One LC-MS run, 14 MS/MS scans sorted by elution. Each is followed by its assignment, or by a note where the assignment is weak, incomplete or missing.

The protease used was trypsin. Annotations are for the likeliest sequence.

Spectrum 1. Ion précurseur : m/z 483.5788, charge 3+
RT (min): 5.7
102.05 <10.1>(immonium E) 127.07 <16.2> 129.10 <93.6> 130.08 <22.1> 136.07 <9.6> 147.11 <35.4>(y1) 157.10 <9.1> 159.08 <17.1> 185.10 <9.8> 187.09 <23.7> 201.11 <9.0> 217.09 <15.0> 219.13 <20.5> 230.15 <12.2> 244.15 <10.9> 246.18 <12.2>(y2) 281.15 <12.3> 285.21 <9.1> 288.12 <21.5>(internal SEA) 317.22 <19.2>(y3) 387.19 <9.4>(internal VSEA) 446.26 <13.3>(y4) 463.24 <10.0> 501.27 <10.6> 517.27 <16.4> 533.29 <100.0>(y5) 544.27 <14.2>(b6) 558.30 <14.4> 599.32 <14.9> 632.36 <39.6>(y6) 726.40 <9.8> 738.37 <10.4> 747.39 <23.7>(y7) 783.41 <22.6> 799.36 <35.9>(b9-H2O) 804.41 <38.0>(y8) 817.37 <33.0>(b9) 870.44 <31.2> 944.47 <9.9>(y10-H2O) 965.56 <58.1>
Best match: TKGEAGTGDVSEAVK
Chance of being right: 99%
Calculated monoisotopic mass: 1447.7155 Da; Matched intensity: 46%; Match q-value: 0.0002; Neutral mass: 1447.715 Da; Residues the ladder does not order: T1-G6

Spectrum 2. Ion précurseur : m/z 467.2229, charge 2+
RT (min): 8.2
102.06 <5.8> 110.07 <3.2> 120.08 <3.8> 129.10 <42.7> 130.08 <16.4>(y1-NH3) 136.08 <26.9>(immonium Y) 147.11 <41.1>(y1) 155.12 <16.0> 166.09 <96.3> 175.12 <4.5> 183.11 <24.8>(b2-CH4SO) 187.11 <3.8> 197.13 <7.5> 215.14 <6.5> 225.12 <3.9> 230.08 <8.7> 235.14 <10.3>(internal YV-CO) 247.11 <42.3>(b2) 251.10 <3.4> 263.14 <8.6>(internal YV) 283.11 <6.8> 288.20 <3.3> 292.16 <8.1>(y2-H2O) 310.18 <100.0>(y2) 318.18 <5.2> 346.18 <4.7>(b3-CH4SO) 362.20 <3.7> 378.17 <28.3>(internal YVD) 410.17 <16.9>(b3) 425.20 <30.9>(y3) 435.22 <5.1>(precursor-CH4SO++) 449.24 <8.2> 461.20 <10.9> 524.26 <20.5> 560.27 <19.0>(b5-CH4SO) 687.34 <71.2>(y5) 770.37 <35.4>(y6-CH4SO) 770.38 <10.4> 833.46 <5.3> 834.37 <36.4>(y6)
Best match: VM(ox)YVDYK
Chance of being right: 99%
Calculated monoisotopic mass: 932.4314 Da; Matched intensity: 65%; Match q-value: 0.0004; Neutral mass: 932.431 Da; Residues the ladder does not order: none

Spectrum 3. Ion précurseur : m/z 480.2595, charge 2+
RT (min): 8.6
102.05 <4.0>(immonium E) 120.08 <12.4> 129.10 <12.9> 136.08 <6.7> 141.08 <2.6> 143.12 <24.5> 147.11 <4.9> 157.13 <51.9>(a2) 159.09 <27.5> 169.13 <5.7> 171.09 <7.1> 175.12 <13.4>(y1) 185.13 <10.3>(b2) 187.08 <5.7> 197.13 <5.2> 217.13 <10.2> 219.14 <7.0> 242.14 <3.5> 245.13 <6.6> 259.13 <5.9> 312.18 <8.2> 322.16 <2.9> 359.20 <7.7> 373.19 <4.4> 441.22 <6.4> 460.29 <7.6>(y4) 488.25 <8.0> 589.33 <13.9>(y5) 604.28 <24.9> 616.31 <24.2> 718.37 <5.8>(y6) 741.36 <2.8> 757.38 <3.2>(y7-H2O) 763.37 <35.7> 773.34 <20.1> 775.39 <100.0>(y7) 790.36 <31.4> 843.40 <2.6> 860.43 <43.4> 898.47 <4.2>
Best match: AIGEETLAR
Chance of being right: 98%
Calculated monoisotopic mass: 958.5084 Da; Matched intensity: 36%; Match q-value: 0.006; Neutral mass: 958.504 Da; Residues the ladder does not order: A1-I2, T6-A8

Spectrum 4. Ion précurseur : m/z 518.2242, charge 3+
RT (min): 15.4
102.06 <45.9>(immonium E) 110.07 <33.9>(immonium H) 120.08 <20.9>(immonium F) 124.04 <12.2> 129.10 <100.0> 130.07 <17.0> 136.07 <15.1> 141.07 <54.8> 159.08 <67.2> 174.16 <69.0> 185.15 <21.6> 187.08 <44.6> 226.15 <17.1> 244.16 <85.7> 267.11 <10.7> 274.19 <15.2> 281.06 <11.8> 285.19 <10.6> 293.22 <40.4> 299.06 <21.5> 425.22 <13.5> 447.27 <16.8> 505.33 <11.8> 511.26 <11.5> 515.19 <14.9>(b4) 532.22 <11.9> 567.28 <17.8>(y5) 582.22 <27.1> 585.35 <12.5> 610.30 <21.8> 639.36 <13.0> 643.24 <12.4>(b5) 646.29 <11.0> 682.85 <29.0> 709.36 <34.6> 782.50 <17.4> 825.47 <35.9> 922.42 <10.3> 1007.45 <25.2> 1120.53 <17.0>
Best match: HFDDQEDVDSFAK
Chance of being right: 90%
Calculated monoisotopic mass: 1551.6478 Da; Matched intensity: 13%; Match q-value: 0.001; Neutral mass: 1551.651 Da; Residues the ladder does not order: H1-D4, E6-V8, D9-K13

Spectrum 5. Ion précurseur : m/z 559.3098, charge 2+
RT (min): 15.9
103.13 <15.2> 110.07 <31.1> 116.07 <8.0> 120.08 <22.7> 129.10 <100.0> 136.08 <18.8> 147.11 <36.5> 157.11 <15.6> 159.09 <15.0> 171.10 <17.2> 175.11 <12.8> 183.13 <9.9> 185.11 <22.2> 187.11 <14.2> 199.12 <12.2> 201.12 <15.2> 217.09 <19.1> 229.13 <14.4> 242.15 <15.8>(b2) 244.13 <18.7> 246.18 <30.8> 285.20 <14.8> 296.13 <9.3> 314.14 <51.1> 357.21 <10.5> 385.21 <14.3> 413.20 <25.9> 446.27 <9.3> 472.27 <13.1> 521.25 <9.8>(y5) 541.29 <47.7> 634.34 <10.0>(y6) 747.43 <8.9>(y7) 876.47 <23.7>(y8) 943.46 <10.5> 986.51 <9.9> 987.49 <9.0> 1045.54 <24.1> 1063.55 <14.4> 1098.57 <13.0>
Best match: IQELLTEGSK
Chance of being right: 90%
Calculated monoisotopic mass: 1116.6027 Da; Matched intensity: 9%; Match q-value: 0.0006; Neutral mass: 1116.605 Da; Residues the ladder does not order: I1-Q2, T6-K10

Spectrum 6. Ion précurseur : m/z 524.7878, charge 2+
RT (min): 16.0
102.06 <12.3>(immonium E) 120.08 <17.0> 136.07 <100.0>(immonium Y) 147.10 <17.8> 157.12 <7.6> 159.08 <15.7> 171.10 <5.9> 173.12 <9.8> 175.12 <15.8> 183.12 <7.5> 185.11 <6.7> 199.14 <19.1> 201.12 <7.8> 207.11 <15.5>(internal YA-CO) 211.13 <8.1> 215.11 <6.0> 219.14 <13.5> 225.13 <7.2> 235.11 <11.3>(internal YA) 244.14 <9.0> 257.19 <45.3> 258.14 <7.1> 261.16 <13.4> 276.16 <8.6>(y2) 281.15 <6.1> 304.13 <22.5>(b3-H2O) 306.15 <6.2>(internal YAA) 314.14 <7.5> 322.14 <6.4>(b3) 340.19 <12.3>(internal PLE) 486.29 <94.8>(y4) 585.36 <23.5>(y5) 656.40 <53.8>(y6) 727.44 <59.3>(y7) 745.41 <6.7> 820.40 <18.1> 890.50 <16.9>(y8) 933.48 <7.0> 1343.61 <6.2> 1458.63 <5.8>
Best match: GTYAAVPLEK
Chance of being right: 99%
Calculated monoisotopic mass: 1047.5601 Da; Matched intensity: 60%; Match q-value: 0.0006; Neutral mass: 1047.561 Da; Residues the ladder does not order: G1-T2, P7-L8, E9-K10

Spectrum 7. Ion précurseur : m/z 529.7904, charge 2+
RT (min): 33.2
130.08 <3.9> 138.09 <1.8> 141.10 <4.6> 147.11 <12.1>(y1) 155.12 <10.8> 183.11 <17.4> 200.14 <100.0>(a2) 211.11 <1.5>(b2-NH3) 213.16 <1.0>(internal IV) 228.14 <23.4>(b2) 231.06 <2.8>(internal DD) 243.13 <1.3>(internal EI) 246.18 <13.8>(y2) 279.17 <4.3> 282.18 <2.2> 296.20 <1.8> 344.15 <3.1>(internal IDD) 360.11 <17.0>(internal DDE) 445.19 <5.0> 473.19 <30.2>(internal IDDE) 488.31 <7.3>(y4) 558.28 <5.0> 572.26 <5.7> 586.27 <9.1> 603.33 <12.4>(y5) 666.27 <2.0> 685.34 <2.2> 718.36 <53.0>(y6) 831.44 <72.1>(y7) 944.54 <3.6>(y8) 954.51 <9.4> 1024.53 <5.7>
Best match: NLIDDEIVK
Chance of being right: 99%
Calculated monoisotopic mass: 1057.5655 Da; Matched intensity: 80%; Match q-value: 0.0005; Neutral mass: 1057.566 Da; Residues the ladder does not order: E6-I7

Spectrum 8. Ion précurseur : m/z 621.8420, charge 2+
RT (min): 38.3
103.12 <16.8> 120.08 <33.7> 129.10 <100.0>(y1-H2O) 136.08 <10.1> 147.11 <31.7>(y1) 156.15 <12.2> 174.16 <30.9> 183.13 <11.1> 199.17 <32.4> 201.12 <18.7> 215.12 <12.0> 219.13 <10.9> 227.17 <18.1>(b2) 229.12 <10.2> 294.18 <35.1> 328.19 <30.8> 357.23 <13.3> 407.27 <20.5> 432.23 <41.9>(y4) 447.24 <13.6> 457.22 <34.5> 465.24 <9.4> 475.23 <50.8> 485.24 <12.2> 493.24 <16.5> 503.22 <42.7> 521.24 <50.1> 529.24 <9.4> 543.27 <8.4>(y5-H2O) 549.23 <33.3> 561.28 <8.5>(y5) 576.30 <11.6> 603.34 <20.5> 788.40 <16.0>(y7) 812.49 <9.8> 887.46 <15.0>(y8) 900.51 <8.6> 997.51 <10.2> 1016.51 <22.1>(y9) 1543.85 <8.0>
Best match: ILEVNIEPGMK
Chance of being right: 99%
Calculated monoisotopic mass: 1241.6690 Da; Matched intensity: 29%; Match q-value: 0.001; Neutral mass: 1241.669 Da; Residues the ladder does not order: N5-I6, P8-M10

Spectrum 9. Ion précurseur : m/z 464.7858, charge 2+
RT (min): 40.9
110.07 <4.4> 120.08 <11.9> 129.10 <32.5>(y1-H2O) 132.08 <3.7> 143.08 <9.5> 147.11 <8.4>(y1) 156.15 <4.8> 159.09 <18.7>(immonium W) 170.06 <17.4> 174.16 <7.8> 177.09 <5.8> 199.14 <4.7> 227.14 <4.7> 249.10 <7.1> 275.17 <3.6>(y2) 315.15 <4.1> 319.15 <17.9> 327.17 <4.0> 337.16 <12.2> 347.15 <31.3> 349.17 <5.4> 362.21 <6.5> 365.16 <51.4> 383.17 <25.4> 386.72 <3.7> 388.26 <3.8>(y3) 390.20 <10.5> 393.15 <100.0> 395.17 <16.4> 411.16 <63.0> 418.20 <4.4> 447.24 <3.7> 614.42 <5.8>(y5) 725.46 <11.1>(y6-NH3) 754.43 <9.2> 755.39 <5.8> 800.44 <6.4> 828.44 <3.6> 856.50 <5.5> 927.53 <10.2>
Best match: WQILLQK
Chance of being right: 90%
Calculated monoisotopic mass: 927.5542 Da; Matched intensity: 15%; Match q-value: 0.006; Neutral mass: 927.557 Da; Residues the ladder does not order: W1-Q2

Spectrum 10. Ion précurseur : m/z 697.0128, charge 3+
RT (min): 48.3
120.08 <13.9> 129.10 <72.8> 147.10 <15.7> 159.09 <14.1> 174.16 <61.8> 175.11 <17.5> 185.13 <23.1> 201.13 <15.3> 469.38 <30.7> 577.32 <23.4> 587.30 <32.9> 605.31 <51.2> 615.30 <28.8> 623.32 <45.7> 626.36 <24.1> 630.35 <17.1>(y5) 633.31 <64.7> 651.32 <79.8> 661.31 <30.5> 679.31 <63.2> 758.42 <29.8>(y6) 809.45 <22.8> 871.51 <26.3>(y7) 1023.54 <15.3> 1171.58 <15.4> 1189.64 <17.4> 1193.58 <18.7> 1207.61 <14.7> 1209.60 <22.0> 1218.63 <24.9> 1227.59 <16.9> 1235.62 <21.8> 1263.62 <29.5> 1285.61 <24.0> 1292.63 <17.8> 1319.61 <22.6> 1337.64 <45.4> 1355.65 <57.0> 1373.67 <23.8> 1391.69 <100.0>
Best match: IM(ox)VGSNLDDEQLQQIVDR
Chance of being right: 60%
Neutral mass: 2088.017 Da

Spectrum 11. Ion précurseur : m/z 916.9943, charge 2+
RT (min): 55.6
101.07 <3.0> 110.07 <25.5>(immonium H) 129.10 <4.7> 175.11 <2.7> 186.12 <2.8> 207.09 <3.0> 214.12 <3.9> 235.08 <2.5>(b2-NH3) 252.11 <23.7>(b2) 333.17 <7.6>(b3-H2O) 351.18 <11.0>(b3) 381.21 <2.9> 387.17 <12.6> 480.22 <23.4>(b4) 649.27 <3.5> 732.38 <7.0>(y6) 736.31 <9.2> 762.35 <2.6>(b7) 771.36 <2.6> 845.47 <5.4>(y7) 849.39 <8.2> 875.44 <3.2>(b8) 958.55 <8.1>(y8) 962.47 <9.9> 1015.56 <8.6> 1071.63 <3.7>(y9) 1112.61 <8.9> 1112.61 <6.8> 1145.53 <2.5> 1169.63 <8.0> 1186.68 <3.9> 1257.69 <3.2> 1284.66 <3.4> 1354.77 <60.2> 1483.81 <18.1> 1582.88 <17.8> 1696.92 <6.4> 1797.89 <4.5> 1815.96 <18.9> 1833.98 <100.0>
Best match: HNVEPANILINWGLSR
Chance of being right: 90%
Calculated monoisotopic mass: 1831.9693 Da; Matched intensity: 27%; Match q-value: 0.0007; Neutral mass: 1831.974 Da; Residues the ladder does not order: H1-N2, P5-N7, N11-R16
Probably mixed in: QFQFDGPPPQAGAIYAK [z=2] - y3 = 381.21, y10 = 1015.56, y11 = 1112.61, y12 = 1169.63, y13 = 1284.66

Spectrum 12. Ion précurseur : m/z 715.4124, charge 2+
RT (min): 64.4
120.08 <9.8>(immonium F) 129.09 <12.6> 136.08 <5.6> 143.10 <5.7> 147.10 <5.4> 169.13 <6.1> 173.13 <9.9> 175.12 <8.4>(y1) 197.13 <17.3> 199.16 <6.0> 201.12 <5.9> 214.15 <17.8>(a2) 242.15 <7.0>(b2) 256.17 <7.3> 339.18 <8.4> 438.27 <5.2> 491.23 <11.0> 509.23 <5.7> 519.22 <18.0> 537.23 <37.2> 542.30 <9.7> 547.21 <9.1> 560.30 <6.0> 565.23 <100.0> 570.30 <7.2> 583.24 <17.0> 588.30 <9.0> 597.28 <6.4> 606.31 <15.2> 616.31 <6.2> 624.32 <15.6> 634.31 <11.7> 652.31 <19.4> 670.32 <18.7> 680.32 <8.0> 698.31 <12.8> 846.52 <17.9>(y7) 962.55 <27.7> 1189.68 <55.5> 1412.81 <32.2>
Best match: QLGGLDANFILLR
Chance of being right: 90%
Calculated monoisotopic mass: 1428.8089 Da; Matched intensity: 10%; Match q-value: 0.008; Neutral mass: 1428.810 Da; Residues the ladder does not order: Q1-L2, G3-D6, A7-L12

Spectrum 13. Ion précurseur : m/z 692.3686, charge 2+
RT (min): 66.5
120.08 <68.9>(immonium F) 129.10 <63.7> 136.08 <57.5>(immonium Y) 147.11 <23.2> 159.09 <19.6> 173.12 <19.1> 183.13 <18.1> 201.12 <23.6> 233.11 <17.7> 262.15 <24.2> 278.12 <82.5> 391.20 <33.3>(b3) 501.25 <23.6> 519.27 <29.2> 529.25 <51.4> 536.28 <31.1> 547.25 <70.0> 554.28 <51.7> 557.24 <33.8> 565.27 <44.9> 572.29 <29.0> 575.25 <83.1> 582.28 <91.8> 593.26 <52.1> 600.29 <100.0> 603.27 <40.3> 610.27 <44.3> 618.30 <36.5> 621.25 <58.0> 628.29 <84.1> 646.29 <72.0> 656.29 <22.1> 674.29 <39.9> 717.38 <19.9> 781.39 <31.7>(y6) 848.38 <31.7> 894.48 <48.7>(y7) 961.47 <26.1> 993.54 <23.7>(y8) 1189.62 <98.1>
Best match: YNLVLFQIDMK
Chance of being right: 90%
Calculated monoisotopic mass: 1382.7268 Da; Matched intensity: 14%; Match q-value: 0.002; Neutral mass: 1382.723 Da; Residues the ladder does not order: Y1-L3, F6-K11

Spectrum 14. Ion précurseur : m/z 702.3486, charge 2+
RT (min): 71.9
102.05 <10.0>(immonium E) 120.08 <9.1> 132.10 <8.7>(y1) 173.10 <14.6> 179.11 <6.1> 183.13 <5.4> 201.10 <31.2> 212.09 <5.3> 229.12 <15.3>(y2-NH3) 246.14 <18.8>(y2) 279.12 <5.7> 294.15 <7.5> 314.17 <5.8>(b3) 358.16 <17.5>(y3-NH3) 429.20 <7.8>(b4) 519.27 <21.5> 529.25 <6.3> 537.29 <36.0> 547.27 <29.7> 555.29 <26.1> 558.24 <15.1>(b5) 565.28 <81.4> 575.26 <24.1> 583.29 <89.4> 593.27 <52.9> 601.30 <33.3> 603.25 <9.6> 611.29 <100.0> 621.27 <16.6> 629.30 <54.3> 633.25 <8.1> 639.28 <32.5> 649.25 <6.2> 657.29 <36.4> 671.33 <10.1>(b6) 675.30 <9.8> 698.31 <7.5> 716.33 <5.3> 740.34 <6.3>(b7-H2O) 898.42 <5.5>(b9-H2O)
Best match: AELDEISASLENL
Chance of being right: 90%
Calculated monoisotopic mass: 1402.6828 Da; Matched intensity: 14%; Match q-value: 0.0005; Neutral mass: 1402.683 Da; Residues the ladder does not order: A1-L3, S7-E11